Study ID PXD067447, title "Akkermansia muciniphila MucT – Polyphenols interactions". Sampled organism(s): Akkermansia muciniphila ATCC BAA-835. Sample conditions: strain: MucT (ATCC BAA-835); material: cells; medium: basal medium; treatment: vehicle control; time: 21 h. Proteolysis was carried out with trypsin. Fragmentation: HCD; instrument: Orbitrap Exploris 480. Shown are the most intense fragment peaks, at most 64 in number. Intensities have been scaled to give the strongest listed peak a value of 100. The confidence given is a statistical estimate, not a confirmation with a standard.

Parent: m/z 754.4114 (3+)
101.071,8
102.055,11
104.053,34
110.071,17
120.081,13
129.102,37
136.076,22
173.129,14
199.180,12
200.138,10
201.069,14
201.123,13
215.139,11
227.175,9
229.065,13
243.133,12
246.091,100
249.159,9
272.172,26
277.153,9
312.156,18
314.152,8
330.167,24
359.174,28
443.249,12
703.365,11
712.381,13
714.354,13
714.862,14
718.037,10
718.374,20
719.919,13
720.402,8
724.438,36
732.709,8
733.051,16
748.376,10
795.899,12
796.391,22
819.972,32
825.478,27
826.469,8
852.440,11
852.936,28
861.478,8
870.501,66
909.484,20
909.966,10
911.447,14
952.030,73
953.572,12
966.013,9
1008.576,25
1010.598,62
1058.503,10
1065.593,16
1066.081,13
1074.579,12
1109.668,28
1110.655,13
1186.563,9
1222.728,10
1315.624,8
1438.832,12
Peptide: MNIYTSISELVGKTPLLEPR
Confidence in the match: 99%
Modified residues: none | Formula: C101H169N25O31S | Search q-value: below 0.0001 | Protein match: cysteine synthase (Amuc_1301, B2URP0) | Location: 1-20
Peaks accounted for: y(2) +PR at 272.172 | y(6) at 724.438 | y(7) +T at 825.478 | y(8) +K at 953.572 | y(9) +G at 1010.598 | y(10) +V at 1109.668 | y(11) +L at 1222.728 | y(13) +SE at 1438.832 | y(13)²⁺ at 719.919 | y(15)²⁺ +SI at 819.972 | y(16)²⁺ +T at 870.501 | y(17)²⁺ +Y at 952.030 | y(18)²⁺ +I at 1008.576 | y(19)²⁺ +N at 1065.593 | b(2) +MN at 246.091 | b(3) +I at 359.174 | y(16)-H2O²⁺ at 861.478 | b(2)-NH3 at 229.065 | internal SI-CO at 173.129 | internal LL-CO at 199.180 | internal SI at 201.123 | internal EL-CO at 215.139 | internal LL at 227.175 | internal EL at 243.133 | internal IY-CO at 249.159 | internal IY at 277.153 | internal ISE-H2O at 312.156 | internal ISE at 330.167 | internal ISEL at 443.249 | imm. E at 102.055 | imm. M at 104.053 | imm. Y at 136.076